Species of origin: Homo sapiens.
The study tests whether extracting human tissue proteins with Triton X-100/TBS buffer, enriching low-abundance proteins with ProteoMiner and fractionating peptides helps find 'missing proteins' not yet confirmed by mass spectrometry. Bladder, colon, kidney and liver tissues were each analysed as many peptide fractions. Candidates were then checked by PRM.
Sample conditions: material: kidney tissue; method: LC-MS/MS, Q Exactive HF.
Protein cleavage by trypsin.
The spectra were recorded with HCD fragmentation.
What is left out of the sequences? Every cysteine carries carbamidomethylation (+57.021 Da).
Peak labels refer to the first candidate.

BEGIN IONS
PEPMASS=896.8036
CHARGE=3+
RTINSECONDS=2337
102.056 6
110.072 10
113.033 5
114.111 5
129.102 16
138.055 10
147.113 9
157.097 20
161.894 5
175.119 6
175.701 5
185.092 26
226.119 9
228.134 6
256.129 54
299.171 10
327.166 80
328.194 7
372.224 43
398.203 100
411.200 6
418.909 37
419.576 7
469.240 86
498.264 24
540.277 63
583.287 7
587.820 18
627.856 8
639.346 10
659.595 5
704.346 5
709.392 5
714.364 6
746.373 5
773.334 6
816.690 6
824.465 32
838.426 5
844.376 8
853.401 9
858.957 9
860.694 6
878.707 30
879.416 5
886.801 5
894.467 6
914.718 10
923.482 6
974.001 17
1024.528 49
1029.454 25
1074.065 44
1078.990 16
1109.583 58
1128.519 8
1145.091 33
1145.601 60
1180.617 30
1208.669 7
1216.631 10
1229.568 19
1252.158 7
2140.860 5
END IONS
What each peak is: a1 (102.056); immonium H (110.072); y1-H2O (129.102); y1 (147.113); y3 (372.224); y7 (824.465); y16++ (858.957); y17++ (923.482); y18++ (974.001); y19++ (1024.528); y20++ (1074.065); y21++ (1109.583); y22++ (1145.091); y22++ iso1 (1145.601); y23++ (1180.617); y11 (1208.669)
Best hit: [Acetyl]-SGAAAAAVTTETAQHAQGAKPQVQPQK
Assignment confidence: 90%
Modifications: acetylation on the N-terminus
Elemental formula: C113H186N36O40
Share of listed intensity explained: 34%
Source protein: Ferrochelatase, mitochondrial (FECH, P22830)
Organism: Homo sapiens
Measured neutral mass: 2687.389 Da
Order taken from the database: S1-A4, T12-A16, Q17-K20, P21-Q24, P25-Q26